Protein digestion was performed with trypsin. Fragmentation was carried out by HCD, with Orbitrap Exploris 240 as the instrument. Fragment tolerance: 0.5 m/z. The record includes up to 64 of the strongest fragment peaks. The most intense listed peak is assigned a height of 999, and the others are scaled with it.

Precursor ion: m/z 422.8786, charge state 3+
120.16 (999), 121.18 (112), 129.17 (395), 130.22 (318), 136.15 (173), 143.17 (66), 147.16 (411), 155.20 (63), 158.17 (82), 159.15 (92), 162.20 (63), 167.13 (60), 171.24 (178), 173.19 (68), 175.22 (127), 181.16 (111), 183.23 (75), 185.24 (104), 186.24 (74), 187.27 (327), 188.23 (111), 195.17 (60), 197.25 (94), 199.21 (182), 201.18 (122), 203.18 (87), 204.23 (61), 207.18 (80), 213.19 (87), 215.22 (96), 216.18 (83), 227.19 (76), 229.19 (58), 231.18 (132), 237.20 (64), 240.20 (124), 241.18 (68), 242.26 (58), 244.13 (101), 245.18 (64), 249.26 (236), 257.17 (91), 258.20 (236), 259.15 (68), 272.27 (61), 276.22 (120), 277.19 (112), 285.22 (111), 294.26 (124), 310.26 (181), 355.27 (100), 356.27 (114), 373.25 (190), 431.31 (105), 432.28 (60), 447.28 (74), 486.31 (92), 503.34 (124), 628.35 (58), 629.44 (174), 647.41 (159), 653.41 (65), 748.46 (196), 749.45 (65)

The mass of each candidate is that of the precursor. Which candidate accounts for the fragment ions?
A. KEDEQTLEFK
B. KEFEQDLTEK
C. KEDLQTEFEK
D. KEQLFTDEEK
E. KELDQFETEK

Option C.

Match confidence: 95%
Fragment assignments: 147.16 [y1 +K]; 276.22 [y2 +E]; 653.41 [y5 +TEF]; 258.20 [b2 +KE]; 373.25 [b3 +D]; 187.27 [b3(2+)]; 486.31 [b4 +L]; 129.17 [y1-18]; 240.20 [b2-18]; 355.27 [b3-18]; 356.27 [b3-17]; 120.16 [Imm-F]